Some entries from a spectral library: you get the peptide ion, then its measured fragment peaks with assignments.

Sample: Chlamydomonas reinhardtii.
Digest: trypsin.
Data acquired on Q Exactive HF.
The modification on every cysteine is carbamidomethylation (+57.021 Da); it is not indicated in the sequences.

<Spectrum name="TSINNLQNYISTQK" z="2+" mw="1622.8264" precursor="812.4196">
<mass>129.1021 147.1127 173.1281 175.1188 189.0864 197.1272 215.1026 228.1331 229.0929 234.1451 254.1499 258.1440 284.1599 297.1536 313.1851 316.1151 325.1487 342.1760 344.1452 376.2189 406.1721 410.2058 415.1826 440.2156 463.2491 513.2263 576.3322 698.3875 739.3965 740.8143 853.4418 881.5599 964.4684 981.4981 992.4899 1020.4282 1208.6497 1239.7064 1322.6493 1558.8180 1624.8356</mass>
<y>0.02 0.01 0.01 0.02 0.02 0.01 0.01 0.02 0.03 0.02 0.01 0.02 0.03 0.01 0.02 0.02 0.02 0.04 0.02 0.04 0.02 0.03 0.03 0.03 0.20 0.06 0.08 0.05 0.13 0.07 0.22 0.09 0.13 0.22 0.12 0.10 0.12 0.14 0.25 0.21 1.00</y>
<ann>"y1-H2O" "y1" "" "" "b2" "" "" "internal-IN" "internal-NN" "" "" "y2-NH3" "b3-H2O" "" "" "" "" "internal-INN" "" "y3" "internal-QNY" "" "" "" "y4" "b5-NH3" "y5" "" "y6" "" "y7" "" "y8-NH3" "y8" "" "" "" "" "" "" ""</ann>
</Spectrum>
Conf.: near certain